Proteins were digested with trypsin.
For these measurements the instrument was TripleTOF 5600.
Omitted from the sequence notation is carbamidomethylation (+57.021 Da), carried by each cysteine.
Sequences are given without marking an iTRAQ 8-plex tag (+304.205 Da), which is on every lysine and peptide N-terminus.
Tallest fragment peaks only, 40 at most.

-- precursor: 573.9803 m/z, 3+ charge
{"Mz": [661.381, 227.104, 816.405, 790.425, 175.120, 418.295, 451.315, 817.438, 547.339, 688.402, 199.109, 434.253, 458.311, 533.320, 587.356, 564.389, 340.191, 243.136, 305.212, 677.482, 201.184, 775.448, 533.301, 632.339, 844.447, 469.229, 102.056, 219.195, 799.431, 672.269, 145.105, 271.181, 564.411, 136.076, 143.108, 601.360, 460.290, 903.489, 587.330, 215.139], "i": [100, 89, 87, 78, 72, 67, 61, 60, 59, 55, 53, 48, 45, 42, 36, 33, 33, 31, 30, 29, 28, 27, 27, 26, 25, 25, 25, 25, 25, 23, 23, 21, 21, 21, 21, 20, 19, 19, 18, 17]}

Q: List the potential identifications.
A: {"IEEGGLETEGLLR": 0.99}

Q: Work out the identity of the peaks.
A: immonium E at 102.056, y1 at 175.120, y2-NH3 at 271.181, intact tag at 305.212, b1 at 418.295, y4 at 458.311, b2 at 547.339, y5 at 587.356, y6 at 688.402, b5 at 790.425, y7-H2O at 799.431, y7 at 817.438

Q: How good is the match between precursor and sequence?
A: The m/z should be 573.9859 in theory, so the error is -9.7 ppm.

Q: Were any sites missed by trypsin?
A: No.

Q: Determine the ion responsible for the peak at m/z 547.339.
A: What appears at m/z 547.339 is b2, namely the first 2 residues (IE), charge 1+.

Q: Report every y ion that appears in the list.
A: y1, y4, y5, y6 and y7.